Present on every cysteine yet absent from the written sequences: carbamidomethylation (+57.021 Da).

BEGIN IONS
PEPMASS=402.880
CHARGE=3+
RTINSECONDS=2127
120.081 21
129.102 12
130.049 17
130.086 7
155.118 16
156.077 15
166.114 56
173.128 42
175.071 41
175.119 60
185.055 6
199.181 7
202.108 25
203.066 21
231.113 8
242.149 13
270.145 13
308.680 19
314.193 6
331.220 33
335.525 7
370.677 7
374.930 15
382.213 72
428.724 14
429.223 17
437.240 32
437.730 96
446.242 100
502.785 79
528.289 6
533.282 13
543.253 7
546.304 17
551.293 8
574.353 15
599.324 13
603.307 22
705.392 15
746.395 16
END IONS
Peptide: DSIQFAVDRR - 99%
Formula: C51H83N17O17 | Theoretical neutral mass: 1205.6153 Da | Intensity explained: 73% | Cleavages seen: 7 of 9 | Species: Homo sapiens | Measured neutral mass: 1205.618 Da
Peak labels:
  175.119 y1
  331.220 y2
  166.114 y2^2
  446.242 y3
  308.680 y5^2
  382.213 y6^2
  502.785 y8^2
  335.525 y8^3
  546.304 y9^2
  203.066 b2
  314.193 y2-NH3
  429.223 y3-NH3
  528.289 y4-NH3
  599.324 y5-NH3
  746.395 y6-NH3
  437.240 y7-H2O^2
  437.730 y7-NH3^2
  185.055 b2-H2O
  175.071 a2
  242.149 int(IQ)
  120.081 F immonium

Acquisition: Organism(s): Homo sapiens. Fragment ions were generated by HCD.